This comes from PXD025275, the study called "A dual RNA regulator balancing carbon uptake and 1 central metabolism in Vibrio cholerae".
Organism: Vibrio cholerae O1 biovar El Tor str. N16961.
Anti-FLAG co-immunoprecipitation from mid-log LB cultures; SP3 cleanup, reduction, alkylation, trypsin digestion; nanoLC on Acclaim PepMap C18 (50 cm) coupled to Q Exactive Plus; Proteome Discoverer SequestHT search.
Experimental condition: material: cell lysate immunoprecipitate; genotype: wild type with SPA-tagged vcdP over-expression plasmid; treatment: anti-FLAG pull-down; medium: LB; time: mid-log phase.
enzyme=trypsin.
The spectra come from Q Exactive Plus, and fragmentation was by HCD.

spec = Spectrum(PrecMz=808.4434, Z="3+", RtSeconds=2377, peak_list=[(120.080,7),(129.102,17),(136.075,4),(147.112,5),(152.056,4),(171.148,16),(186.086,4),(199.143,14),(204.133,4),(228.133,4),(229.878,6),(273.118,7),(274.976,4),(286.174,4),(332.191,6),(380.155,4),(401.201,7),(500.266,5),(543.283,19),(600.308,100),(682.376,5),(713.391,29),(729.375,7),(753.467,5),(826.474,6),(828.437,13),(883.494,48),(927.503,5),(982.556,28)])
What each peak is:
y1 +K	147.112
y2 +G	204.133
y4 +GA	332.191
y6 +PN	543.283
y7 +G	600.308
y8 +L	713.391
y9 +L	826.474
y10 +G	883.494
y11 +V	982.556
b2 +VV	199.143
b3 +S	286.174
b4 +D	401.201
b5 +V	500.266
b8 +SLQ	828.437
b9 +V	927.503
y1-H2O	129.102
b7-H2O	682.376
a2	171.148
internal-GQ	186.086
internal-QV	228.133
internal-SGQ	273.118
Peptide call: VVSDVSLQVESGQIVGLLGPNGAGK (prob. 99%)
PTMs: none | Formula: C105H179N29O36 | Calculated mass: 2422.3068 Da | Precursor error: +0.7 ppm | Protein: Lipopolysaccharide export system ATP-binding protein LptB (VC_2528, H9L4Q7) | Order not fixed by the main ion series: S6-Q8, E10-I14, P20-N21, G22-A23